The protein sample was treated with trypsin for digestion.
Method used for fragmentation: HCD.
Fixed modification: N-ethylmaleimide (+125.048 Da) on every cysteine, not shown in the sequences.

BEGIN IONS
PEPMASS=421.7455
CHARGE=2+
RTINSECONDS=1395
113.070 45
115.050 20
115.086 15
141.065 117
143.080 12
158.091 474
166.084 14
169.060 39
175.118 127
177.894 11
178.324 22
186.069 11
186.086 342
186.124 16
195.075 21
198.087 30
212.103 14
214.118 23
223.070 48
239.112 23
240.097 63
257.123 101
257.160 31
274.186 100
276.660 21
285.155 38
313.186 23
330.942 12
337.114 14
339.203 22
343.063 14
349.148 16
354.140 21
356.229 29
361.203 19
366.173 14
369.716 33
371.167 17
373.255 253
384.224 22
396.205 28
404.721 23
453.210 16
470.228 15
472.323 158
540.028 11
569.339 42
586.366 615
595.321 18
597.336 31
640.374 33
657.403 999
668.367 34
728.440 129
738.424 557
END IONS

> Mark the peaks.
  115.086 int(AA-CO)
  143.080 int(AA)
  158.091 a2
  169.060 b2-NH3
  175.118 y1
  186.086 b2
  186.124 int(NV-CO)
  214.118 int(NV)
  239.112 b3-H2O
  240.097 b3-NH3
  257.123 b3
  257.160 y2-NH3
  274.186 y2
  285.155 int(ANV)
  313.186 int(NVV)
  354.140 b4-NH3
  356.229 y3-NH3
  371.167 b4
  373.255 y3
  384.224 int(ANVV)
  453.210 b5-NH3
  470.228 b5
  472.323 y4
  569.339 y5-NH3
  586.366 y5
  640.374 y6-NH3
  657.403 y6
  668.367 b7
  728.440 y7

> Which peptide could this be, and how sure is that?
NAANVVVR
Conf.: 99%
Other possibilities: none in contention